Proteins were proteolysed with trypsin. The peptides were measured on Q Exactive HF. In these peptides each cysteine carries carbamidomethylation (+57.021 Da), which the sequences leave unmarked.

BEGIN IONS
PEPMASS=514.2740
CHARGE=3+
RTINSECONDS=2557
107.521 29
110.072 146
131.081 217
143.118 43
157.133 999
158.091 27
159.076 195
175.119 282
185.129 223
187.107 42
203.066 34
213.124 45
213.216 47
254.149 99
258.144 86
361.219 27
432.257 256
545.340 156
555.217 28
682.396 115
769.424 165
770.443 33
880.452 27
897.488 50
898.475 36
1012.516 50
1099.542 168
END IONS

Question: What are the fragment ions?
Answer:
immonium H 110.072
int SA-CO 131.081
a2 157.133
y1-NH3 158.091
int SA 159.076
y1 175.119
b2 185.129
int VS 187.107
int SD 203.066
b3-H2O 254.149
int SAV 258.144
y3 361.219
y4 432.257
y5 545.340
y6 682.396
y7 769.424
y8-NH3 880.452
y8 897.488
y9 1012.516
y10 1099.542

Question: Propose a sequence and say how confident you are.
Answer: ALSAVSDQSHIASVR
How sure: 0.99

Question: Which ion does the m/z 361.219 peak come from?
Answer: The signal at m/z 361.219 is annotated y3: the last 3 residues (SVR), charge 1+.